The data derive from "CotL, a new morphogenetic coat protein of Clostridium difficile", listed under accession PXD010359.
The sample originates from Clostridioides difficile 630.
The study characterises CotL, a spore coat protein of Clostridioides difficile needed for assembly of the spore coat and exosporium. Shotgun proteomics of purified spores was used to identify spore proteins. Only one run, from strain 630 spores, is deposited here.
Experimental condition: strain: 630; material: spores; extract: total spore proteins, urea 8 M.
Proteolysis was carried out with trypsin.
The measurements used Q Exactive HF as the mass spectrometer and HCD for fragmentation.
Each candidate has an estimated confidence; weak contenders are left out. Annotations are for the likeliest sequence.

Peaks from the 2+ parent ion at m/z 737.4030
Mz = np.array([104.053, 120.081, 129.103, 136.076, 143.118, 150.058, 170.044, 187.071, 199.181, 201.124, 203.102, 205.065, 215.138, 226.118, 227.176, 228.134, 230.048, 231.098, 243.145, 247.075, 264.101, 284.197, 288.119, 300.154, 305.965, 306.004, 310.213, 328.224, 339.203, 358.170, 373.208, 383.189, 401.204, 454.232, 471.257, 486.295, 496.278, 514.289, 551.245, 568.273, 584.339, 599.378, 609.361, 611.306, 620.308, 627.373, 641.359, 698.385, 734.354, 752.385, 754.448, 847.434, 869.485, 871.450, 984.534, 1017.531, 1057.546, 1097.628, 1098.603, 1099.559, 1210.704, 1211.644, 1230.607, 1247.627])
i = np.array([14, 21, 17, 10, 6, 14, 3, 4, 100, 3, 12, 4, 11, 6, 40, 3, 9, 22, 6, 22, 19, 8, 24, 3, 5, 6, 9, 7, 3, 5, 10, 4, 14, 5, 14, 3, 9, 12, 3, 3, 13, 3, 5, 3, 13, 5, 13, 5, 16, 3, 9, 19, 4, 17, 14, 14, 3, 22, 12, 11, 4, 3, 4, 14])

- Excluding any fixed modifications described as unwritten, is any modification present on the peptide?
  None to report.

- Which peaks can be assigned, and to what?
  104.053 → imm. M
150.058 → y1
187.071 → int(EG)
199.181 → a2
203.102 → int(TE-CO)
215.138 → int(IT)
227.176 → b2
228.134 → int(LN)
231.098 → int(TE)
243.145 → int(NK)
247.075 → y2-NH3
264.101 → y2
284.197 → int(GIL)
288.119 → int(TEG)
300.154 → int(EGI)
310.213 → b3-H2O
328.224 → b3
358.170 → int(NKD)
401.204 → int(ITEG)
471.257 → int(LNKD)
486.295 → a5
496.278 → b5-H2O
514.289 → b5
599.378 → a6
609.361 → b6-H2O
620.308 → y5
627.373 → b6
734.354 → y6
847.434 → y7
1017.531 → y9
1097.628 → b10
1210.704 → b11
1230.607 → y11-NH3
1247.627 → y11

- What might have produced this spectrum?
  LITEGILNKDINM [0.99]

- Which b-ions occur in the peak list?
  b2, b3, b5, b6, b10 and b11.